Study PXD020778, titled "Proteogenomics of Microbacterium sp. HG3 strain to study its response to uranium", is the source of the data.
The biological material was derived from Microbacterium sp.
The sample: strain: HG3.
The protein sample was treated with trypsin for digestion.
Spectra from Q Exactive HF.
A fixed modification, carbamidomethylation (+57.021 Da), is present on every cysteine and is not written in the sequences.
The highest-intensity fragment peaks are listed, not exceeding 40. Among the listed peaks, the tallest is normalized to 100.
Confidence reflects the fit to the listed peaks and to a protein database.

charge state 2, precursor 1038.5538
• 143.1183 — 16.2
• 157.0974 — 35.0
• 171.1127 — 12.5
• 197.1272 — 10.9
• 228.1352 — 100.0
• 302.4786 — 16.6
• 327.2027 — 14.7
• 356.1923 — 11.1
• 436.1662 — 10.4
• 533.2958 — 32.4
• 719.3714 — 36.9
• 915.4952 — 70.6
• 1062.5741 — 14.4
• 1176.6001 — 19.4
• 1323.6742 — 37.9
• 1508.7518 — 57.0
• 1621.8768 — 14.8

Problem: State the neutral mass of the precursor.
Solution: From (m/z − 1.00728) × 2 we get 2075.093 Da.

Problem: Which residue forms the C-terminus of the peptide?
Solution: Lysine [K].

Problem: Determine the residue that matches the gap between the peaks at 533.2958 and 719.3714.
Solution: With a residue mass of 186.0793, tryptophan (W) matches the gap of 186.0756.

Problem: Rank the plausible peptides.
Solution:
1) GVAVQINAFNFPVWGSLEK, probability 99%

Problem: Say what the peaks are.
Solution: 533.30 -> y5, 719.37 -> y6, 915.50 -> y8, 1062.57 -> y9, 1176.60 -> y10, 1323.67 -> y11, 1508.75 -> y13, 157.10 -> b2, 228.14 -> b3, 327.20 -> b4, 143.12 -> internal VA-CO, 171.11 -> internal VA, 197.13 -> internal PV, 356.19 -> internal QIN

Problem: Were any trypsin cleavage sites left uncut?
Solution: No site was missed.

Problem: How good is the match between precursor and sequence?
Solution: Computed m/z 1038.5493, giving +4.4 ppm error.

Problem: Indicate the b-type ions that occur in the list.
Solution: b2, b3 and b4.